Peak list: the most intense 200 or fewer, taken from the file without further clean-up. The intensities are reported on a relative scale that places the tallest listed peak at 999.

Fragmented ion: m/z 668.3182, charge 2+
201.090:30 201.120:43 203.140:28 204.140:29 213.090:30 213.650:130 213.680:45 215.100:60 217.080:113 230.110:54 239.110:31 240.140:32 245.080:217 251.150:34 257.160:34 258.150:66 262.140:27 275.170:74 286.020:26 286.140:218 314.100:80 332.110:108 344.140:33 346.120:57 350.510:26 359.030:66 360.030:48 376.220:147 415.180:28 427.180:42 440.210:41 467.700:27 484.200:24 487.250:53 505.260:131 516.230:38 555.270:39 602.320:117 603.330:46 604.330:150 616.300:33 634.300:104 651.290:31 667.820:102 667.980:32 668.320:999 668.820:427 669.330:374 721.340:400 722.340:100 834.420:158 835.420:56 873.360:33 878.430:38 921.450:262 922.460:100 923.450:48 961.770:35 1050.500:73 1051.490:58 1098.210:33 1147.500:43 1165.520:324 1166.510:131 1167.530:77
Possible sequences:
1) AVDESLSEETQK - 0.99
Modifications: none; Chemical formula: C54H90N14O25; Theoretical neutral mass: 1334.6202 Da; Precursor error: +1.3 ppm; Bonds covered: 9 of 11; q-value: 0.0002; Taxon: Rattus norvegicus; Stretches of unproven order: A1-V2, Q11-K12
Peak annotations:
275.170: y2
376.220: y3
505.260: y4
634.300: y5
721.340: y6
834.420: y7
921.450: y8
1050.500: y9
1165.520: y10
286.140: b3
415.180: b4
257.160: y2-H2O
487.250: y4-H2O
616.300: y5-H2O
1147.500: y10-H2O
484.200: b5-H2O
258.150: a3
668.320: precursor++
215.100: internal VD
217.080: internal ES
314.100: internal DES-H2O
332.110: internal DES
668.820: precursor++ iso1
722.340: y6 iso1
835.420: y7 iso1
922.460: y8 iso1

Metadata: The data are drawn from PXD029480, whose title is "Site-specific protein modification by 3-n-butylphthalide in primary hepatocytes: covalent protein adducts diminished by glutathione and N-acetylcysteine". Source species: Rattus norvegicus. Protease: trypsin. Analysis was carried out on Q Exactive HF-X.